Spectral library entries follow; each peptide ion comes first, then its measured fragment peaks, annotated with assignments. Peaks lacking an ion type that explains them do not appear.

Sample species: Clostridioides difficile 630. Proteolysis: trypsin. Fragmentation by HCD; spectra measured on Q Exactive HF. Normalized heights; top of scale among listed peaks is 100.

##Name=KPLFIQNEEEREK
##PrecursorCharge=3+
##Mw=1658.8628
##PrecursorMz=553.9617
Ion m/z    Rel. Int.  ion
101.072    8          imm(Q)
102.055    20         imm(E)
120.081    31         imm(F)
129.103    100        y1-H2O+
130.087    32         y1-NH3+
147.113    40         y1+
226.157    5          b2+
258.146    5          y2-H2O+
321.227    6          b3-H2O+
339.239    6          b3+
358.213    33         int PLF
401.189    5          y6-H2O++
432.260    6          y3+
469.282    6          b4-NH3+
471.297    6          int PLFI
486.307    26         b4+
522.734    7          y8-NH3++
531.248    7          y8++
543.287    5          y4-H2O+
548.287    19         p-NH3+++
561.300    23         y4+
599.394    27         b5+
652.813    8          y10-NH3++
661.325    26         y10++
672.335    6          y5-H2O+
690.340    39         y5+
727.446    8          b6+
757.882    7          y12-NH3++
766.393    35         y12++
801.378    5          y6-H2O+
819.383    23         y6+
916.398    16         y7-NH3+
933.423    41         y7+
1043.483   5          y8-H2O+
1061.491   23         y8+
1174.570   17         y9+
1304.614   7          y10-NH3+
1321.641   16         y10+
Assignment confidence: almost certain

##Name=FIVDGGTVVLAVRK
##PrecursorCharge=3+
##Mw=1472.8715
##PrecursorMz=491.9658
Ion m/z    Rel. Int.  ion
120.081    100        imm(F)
129.102    4          y1-H2O+
130.087    1          y1-NH3+
147.113    2          y1+
173.128    2          int TV-CO
183.113    1          int TV-H2O
185.165    7          int IV-CO
187.108    6          int VD-CO
198.088    4          int GGT-H2O
201.123    2          int TV
213.160    2          int IV
215.103    6          int VD
216.099    1          int GGT
230.078    4          int DGG
233.165    83         a2+
261.160    15         b2+
303.215    6          y2+
315.165    2          int GGTV
331.125    7          int DGGT
343.239    2          y6++
360.224    1          b3+
402.281    7          y3+
456.292    1          y4-NH3+
471.808    1          y9++
473.320    25         y4+
500.319    7          y10++
548.829    4          y11-H2O++
557.832    7          y11++
586.404    45         y5+
607.366    6          y12++
668.443    1          y6-NH3+
672.331    2          b7-H2O+
685.473    44         y6+
784.539    20         y7+
885.588    7          y8+
942.605    2          y9+
999.632    15         y10+
1096.655   1          y11-H2O+
1097.665   1          y11-H2O+ iso1
1114.658   15         y11+
Assignment confidence: almost certain

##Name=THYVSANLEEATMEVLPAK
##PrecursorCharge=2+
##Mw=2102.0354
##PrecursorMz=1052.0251
Ion m/z    Rel. Int.  ion
110.072    9          imm(H)
129.103    10         y1-H2O+
130.087    8          y1-NH3+
136.076    2          imm(Y)
141.103    3          int PA-CO
147.113    17         y1+
169.097    6          int PA
187.108    6          int VS
200.141    2          y2-H2O+
211.119    8          a2+
218.150    10         y2+
221.105    5          b2-H2O+
228.134    2          int NL
233.096    2          int TM
239.114    100        b2+
261.091    2          int ME
297.193    3          y3-H2O+
301.129    5          int HY
315.203    77         y3+
362.139    2          int TME
384.167    8          b3-H2O+
402.177    93         b3+
428.286    18         y4+
473.251    6          a4+
501.246    18         b4+
527.355    6          y5+
570.268    6          b5-H2O+
588.278    6          b5+
641.303    6          b6-H2O+
649.805    8          b12-H2O++
656.397    2          y6+
659.313    3          b6+
715.321    2          b13-H2O++
773.349    8          b7+
787.441    2          y7+
886.437    9          b8+
888.480    3          y8+
959.505    3          y9+
1015.485   6          b9+
1043.509   2          p-NH3++
1127.507   2          b10-NH3+
1144.541   3          b10+
1215.574   6          b11+
1217.595   10         y11+
1316.600   3          b12+
1330.694   3          y12+
1444.718   7          y13+
1515.768   3          y14+
1516.781   3          y14+ iso1
1576.703   3          b14+
1577.715   3          b14+ iso1
1602.802   12         y15+
1603.814   15         y15+ iso1
1658.720   2          b15-NH3+
1675.774   2          b15+
1701.878   7          y16+
1864.918   3          y17+
Assignment confidence: almost certain